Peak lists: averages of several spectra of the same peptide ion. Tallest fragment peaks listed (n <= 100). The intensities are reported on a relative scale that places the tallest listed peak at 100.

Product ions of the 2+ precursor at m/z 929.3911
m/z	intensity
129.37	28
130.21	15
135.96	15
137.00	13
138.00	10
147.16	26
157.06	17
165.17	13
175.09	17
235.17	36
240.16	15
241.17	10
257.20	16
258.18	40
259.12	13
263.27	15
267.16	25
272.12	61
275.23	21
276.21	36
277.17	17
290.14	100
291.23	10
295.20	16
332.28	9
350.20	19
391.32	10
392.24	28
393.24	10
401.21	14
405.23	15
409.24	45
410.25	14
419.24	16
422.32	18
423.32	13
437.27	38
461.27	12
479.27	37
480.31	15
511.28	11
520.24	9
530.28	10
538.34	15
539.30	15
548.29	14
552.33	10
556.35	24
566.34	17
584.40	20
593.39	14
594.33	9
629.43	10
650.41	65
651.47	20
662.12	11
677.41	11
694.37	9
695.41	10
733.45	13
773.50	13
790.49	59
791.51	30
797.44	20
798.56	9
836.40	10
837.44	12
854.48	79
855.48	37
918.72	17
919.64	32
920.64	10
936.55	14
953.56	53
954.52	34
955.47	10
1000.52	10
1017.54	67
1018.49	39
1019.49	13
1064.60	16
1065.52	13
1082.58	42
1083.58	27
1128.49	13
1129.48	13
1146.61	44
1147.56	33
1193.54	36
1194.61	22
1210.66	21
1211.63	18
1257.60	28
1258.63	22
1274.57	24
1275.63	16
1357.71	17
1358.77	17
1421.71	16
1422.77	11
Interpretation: SSDFFQEYGM[Oxidation]GNGFQK - very strong, 99%
Modifications: oxidation on M10
Molecular formula: C82H112N20O28S
Calculated mass: 1856.7676 Da
Explained intensity: 50%
Peaks accounted for: 147.16 [y1 or a2] | 157.06 [b2-H2O] | 175.09 [b2] | 257.20 [y2-H2O] | 258.18 [y2-NH3] | 272.12 [b3-H2O] | 275.23 [y2] | 290.14 [b3] | 409.24 [a4] | 419.24 [b4-H2O] | 422.32 [y3] | 437.27 [b4] | 479.27 [y4] | 480.31 [y4 M+1] | 556.35 [a5] | 566.34 [b5-H2O] | 584.40 [b5] | 593.39 [y5] | 650.41 [y6] | 651.47 [y6 M+1] | 694.37 [b6-H2O] | 695.41 [b6-NH3] | 797.44 [y7] | 798.56 [y7 M+1] | 837.44 [y8-NH3] | 854.48 [y8] | 855.48 [y8 M+1] | 1000.52 [y9-NH3] | 1017.54 [y9] | 1018.49 [y9 M+1] | 1146.61 [y10] | 1147.56 [y10 M+1] | 1257.60 [y11-NH3] | 1258.63 [y11-NH3 M+1] | 1274.57 [y11] | 1275.63 [y11 M+1] | 1421.71 [y12] | 1422.77 [y12 M+1]

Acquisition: The specimen is from Zea mays. Fragmentation was carried out by HCD. MS2 resolution: low (0.5 m/z tolerance).